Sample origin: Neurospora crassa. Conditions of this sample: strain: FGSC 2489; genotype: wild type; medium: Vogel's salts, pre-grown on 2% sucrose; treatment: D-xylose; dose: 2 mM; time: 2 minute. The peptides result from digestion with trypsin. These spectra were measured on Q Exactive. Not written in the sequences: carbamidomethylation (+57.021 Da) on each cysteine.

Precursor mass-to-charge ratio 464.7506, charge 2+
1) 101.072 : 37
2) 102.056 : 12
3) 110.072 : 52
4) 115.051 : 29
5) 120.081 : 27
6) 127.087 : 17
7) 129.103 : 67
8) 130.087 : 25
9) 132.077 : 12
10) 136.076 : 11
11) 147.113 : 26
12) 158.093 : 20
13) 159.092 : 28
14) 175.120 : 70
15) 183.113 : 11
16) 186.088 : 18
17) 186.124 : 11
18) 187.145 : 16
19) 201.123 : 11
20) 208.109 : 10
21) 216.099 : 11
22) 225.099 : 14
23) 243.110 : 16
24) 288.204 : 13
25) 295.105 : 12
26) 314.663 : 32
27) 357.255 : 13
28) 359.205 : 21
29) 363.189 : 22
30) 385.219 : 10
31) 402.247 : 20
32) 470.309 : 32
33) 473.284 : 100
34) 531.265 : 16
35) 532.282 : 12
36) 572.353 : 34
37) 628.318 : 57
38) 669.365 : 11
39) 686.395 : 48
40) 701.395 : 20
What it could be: {"GGQNVANLR": "99%"}
Modifications: none
Molecular formula: C37H65N15O13
Monoisotopic mass: 927.4886 Da
Precursor error: -2.1 ppm
Cleavages seen: 7 of 8
From protein: KH domain RNA-binding protein (NCU06251, U9W326)
Residues: 68-76
Protein's organism: Neurospora crassa
Order taken from the database: none
Ions assigned: 175.120 [y1], 288.204 [y2], 402.247 [y3], 473.284 [y4], 572.353 [y5], 686.395 [y6], 115.051 [b2], 243.110 [b3], 158.093 [y1-NH3], 385.219 [y3-NH3], 669.365 [y6-NH3], 225.099 [b3-H2O], 101.072 [imm. Q]